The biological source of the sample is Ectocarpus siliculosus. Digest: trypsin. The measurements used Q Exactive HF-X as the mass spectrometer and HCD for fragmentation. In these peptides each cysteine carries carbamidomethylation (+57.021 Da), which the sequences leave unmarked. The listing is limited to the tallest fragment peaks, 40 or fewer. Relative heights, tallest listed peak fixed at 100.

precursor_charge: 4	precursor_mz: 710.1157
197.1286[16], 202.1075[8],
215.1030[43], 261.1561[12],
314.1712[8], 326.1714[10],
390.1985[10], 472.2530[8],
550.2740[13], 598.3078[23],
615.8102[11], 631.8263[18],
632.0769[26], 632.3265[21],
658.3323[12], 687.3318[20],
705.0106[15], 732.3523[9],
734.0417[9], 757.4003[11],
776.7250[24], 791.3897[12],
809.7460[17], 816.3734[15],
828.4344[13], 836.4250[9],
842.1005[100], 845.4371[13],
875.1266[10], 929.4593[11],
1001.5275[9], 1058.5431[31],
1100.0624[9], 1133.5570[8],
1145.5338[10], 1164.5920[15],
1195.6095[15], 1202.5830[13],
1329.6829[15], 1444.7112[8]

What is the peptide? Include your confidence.
VDVPVEFTGDRTQVVHGGVLNVEEGGK, probability 99%

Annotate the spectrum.
197.13  internal VP
215.10  b2
261.16  y3
314.17  b3
326.17  internal PVE
390.20  y4
598.31  y12++
631.83  y24++++
632.08  y24++++ isotope
632.33  y24++++ 2nd isotope
732.35  y7
776.73  y22+++
809.75  y23+++
842.10  y24+++
845.44  y8
875.13  y25+++
1001.53  y10
1058.54  y11
1100.06  y21++
1164.59  y22++
1195.61  y12
1444.71  b13
Likely co-fragmented peptide: RSLDWVASASELEHFNNR/3 at m/z 711.02, with b4 472.25, y4 550.27, b5 658.33, y5 687.33, b6 757.40, y6 816.37, b7 828.43, y7 929.46, y9 1145.53, b11 1202.58